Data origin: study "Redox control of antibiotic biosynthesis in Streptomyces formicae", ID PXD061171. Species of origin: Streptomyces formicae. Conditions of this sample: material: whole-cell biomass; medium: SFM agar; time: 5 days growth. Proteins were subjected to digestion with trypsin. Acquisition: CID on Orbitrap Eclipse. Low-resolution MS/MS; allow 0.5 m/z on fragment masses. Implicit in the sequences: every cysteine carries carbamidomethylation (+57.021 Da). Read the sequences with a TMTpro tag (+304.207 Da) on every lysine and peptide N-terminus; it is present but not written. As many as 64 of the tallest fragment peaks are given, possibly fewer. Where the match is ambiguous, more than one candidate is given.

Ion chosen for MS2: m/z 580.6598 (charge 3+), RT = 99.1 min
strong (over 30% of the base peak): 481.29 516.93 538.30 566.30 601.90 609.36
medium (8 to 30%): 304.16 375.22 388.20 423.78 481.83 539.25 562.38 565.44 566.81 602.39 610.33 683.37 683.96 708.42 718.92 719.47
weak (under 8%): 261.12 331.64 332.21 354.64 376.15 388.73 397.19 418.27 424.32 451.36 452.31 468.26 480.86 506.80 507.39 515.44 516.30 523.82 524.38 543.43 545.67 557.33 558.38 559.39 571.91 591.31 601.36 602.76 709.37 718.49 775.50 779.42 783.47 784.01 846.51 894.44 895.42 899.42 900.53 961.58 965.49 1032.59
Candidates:
  LFPLADAVAYAER, 99%
Molecular formula: C75[13C]7H127N17[15N]2O22; Calculated monoisotopic mass: 1738.9579 Da; Precursor mass error: -0.2 ppm; Explained intensity: 73%; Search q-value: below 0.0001; Source protein: Putative aminoglycoside acetyltransferase (KY5_1848, A0A291Q5T8); Position in protein: 245-257; Organism: Streptomyces formicae; Precursor neutral mass: 1738.958 Da; Residues whose order the peaks leave open: L1-F2, P3-L4
Fragment ions: 304.16 y2 | 375.22 y3 | 376.15 y3 isotope | 423.78 b5^2 | 481.29 b6^2 | 516.93 b7^2 | 538.30 y4 | 539.25 y4 isotope | 557.33 b8-H2O^2 | 565.44 b2 | 566.30 b8^2 | 591.31 y5-H2O | 601.90 b9^2 | 609.36 y5 | 610.33 y5 isotope | 683.37 b10^2 | 708.42 y6 | 709.37 y6 isotope | 718.92 b11^2 | 775.50 b4 | 779.42 y7 | 783.47 b12^2 | 894.44 y8 | 895.42 y8 isotope | 961.58 b6 | 965.49 y9 | 1032.59 b7